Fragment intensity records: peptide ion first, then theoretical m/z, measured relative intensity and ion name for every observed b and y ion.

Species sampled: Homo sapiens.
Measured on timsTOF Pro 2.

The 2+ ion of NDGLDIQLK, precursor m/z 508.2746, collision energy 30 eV
388.255  662 <y3>
400.183  642 <b4>
501.340  269 <y4>
515.210  807 <b5>
616.366  648 <y5>
729.451  648 <y6>
786.472  1000 <y7>
901.499  414 <y8>

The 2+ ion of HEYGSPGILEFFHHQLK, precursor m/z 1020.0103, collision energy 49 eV
267.109  413 <b2>
388.255  316 <y3>
430.172  577 <b3>
487.194  541 <b4>
525.314  1000 <y4>
574.226  663 <b5>
662.373  245 <y5>
671.278  449 <b6>
809.442  714 <y6>
841.384  332 <b8>
954.468  428 <b9>
956.510  505 <y7>
1083.510  515 <b10>
1085.553  393 <y8>
1198.637  265 <y9>
1377.647  275 <b12>
1465.795  260 <y12>

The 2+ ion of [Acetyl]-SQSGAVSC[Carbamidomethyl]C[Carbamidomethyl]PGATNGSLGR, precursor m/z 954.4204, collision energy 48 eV
232.140  984 <y2>
258.108  463 <b2>
345.140  846 <b3>
402.162  732 <b4>
473.199  976 <b5>
489.278  1000 <y5>
572.267  895 <b6>
603.321  724 <y6>
659.299  626 <b7>
704.369  642 <y7>
819.330  577 <b8>
832.427  504 <y9>
929.480  854 <y10>
979.361  813 <b9>
1089.511  73 <y11>
1249.541  610 <y12>
1336.573  984 <y13>
1650.732  342 <y17>

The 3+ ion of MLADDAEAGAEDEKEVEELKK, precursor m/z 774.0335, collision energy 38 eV
245.132  801 <b2>
275.208  415 <y2>
316.169  386 <b3>
388.292  354 <y3>
431.196  330 <b4>
501.795  493 <y8 2+>
517.334  291 <y4>
546.223  241 <b5>
617.260  188 <b6>
646.377  294 <y5>
688.351  379 <y11 2+>
745.445  234 <y6>
746.303  277 <b7>
752.380  514 <y13 2+>
787.899  266 <y14 2+>
817.340  319 <b8>
852.420  344 <y15 2+>
874.488  379 <y7>
887.939  724 <y16 2+>
945.452  454 <y17 2+>
1002.583  152 <y8>
1002.966  507 <y18 2+>
1038.484  1000 <y19 2+>
1095.026  330 <y20 2+>
1131.626  333 <y9>
1246.652  135 <y10>
1375.695  202 <y11>